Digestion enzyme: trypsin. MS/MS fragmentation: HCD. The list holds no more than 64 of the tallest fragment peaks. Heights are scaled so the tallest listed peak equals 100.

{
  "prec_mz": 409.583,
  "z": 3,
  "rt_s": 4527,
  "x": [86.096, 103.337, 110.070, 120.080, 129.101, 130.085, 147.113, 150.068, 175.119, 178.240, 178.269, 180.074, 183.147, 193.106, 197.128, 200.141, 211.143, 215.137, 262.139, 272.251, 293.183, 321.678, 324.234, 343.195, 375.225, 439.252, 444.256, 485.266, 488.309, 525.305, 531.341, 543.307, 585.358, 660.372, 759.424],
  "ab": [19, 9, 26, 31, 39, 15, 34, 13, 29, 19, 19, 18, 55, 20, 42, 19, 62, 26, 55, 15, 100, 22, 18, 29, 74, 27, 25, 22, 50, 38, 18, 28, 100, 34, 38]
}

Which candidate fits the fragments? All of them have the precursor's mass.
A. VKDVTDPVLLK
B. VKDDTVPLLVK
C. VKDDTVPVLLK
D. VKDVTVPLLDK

Option D: VKDVTVPLLDK.

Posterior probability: 99%
Ions assigned: 86.096 is imm L/I, 129.101 is y1-H2O, 130.085 is y1-NH3, 147.113 is y1, 197.128 is VP internal, 211.143 is b2-NH3, 262.139 is y2, 293.183 is y5++, 343.195 is b3, 375.225 is y3, 439.252 is PLLD internal, 488.309 is y4, 525.305 is b5-H2O, 543.307 is b5, 585.358 is y5